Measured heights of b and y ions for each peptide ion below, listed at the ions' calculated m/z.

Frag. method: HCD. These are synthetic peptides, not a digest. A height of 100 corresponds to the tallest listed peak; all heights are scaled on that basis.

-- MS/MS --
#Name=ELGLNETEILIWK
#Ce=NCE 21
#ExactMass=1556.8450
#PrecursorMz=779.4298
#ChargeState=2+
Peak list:
147.1128 Th / 22 <y1+>
243.1339 Th / 23 <b2+>
300.1554 Th / 21 <b3+>
333.1921 Th / 100 <y2+>
413.2395 Th / 17 <b4+>
446.2762 Th / 39 <y3+>
527.2824 Th / 7 <b5+>
559.3602 Th / 31 <y4+>
573.3137 Th / 8 <y9++>
629.8557 Th / 5 <y10++>
656.3250 Th / 8 <b6+>
658.3665 Th / 16 <y11++>
672.4443 Th / 14 <y5+>
714.9085 Th / 9 <y12++>
757.3727 Th / 5 <b7+>
801.4869 Th / 22 <y6+>
886.4153 Th / 3 <b8+>
902.5346 Th / 50 <y7+>
999.4993 Th / 7 <b9+>
1031.5771 Th / 34 <y8+>
1112.5834 Th / 11 <b10+>
1145.6201 Th / 78 <y9+>
1225.6675 Th / 12 <b11+>
1258.7042 Th / 8 <y10+>
1315.7256 Th / 36 <y11+>
1411.7467 Th / 3 <b12+>

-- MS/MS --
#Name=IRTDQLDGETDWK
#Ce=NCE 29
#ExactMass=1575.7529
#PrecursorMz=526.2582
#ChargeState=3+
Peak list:
147.1128 Th / 10 <y1+>
243.6372 Th / 2 <b4++>
270.1924 Th / 6 <b2+>
275.1370 Th / 1 <y4++>
307.6665 Th / 17 <b5++>
333.1921 Th / 29 <y2+>
364.2085 Th / 4 <b6++>
371.2401 Th / 2 <b3+>
421.7220 Th / 5 <b7++>
425.6825 Th / 2 <y7++>
448.2191 Th / 7 <y3+>
450.2327 Th / 1 <b8++>
486.2671 Th / 24 <b4+>
549.2667 Th / 27 <y4+>
614.3256 Th / 100 <b5+>
678.3093 Th / 6 <y5+>
727.4097 Th / 13 <b6+>
735.3308 Th / 41 <y6+>
842.4366 Th / 6 <b7+>
850.3577 Th / 50 <y7+>
899.4581 Th / 2 <b8+>
963.4418 Th / 4 <y8+>

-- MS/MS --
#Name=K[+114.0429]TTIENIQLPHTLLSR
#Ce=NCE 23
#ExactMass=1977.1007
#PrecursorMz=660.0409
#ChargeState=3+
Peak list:
175.1190 Th / 6 <y1+>
262.1510 Th / 4 <y2+>
344.1928 Th / 41 <b2+>
363.7165 Th / 5 <y6++>
375.2350 Th / 5 <y3+>
412.2429 Th / 64 <y7++>
445.2405 Th / 18 <b3+>
457.7507 Th / 11 <b7++>
468.7849 Th / 15 <y8++>
521.7800 Th / 25 <b8++>
532.8142 Th / 11 <y9++>
558.3246 Th / 14 <b4+>
578.3220 Th / 18 <b9++>
589.3668 Th / 19 <y5+>
646.3777 Th / 27 <y11++>
687.3672 Th / 7 <b5+>
695.3779 Th / 6 <b11++>
710.8990 Th / 47 <y12++>
726.4257 Th / 7 <y6+>
767.4410 Th / 27 <y13++>
801.4101 Th / 18 <b6+>
817.9648 Th / 100 <y14++>
823.4785 Th / 98 <y7+>
868.4887 Th / 26 <y15++>
914.4942 Th / 15 <b7+>
936.5625 Th / 16 <y8+>
1042.5527 Th / 16 <b8+>
1064.6211 Th / 12 <y9+>
1155.6368 Th / 18 <b9+>